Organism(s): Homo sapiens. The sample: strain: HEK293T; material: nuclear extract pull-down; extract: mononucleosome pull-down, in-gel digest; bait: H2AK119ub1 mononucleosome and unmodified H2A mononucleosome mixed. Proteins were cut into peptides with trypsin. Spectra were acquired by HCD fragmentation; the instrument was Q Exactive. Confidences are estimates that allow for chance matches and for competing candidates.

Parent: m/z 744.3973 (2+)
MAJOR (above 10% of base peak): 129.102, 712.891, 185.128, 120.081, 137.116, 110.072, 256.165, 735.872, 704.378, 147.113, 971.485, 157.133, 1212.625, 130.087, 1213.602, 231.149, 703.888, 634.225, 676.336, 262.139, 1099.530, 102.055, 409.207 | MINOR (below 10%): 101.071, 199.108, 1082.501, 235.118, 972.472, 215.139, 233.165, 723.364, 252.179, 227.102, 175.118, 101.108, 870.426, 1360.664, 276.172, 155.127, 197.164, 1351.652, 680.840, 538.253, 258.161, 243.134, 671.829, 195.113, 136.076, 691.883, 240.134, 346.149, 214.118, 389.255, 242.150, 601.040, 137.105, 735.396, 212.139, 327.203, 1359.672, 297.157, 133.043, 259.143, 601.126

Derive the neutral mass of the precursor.
Taking the proton mass 1.00728 off the m/z and then multiplying by 2 gives 1486.780 Da.

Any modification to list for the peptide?
No, nothing to report.

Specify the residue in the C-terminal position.
Residue: lysine (K).

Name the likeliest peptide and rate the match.
  KFIQTFGKEFDK (99%)

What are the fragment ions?
- 101.071: imm(Q)
- 101.108: a1
- 102.055: imm(E)
- 120.081: imm(F)
- 129.102: y1-H2O
- 130.087: y1-NH3
- 147.113: y1
- 258.161: b2-H2O
- 259.143: b2-NH3
- 262.139: y2
- 276.172: b2
- 389.255: b3
- 409.207: y3
- 538.253: y4
- 671.829: y11-NH3^2
- 723.364: y6
- 735.396: prec-H2O^2
- 735.872: prec-NH3^2
- 870.426: y7
- 971.485: y8
- 1082.501: y9-NH3
- 1099.530: y9
- 1212.625: y10
- 1359.672: y11

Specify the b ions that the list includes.
b2 and b3.

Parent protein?
DNA-dependent protein kinase catalytic subunit (PRKDC, P78527), residues 3631 to 3642.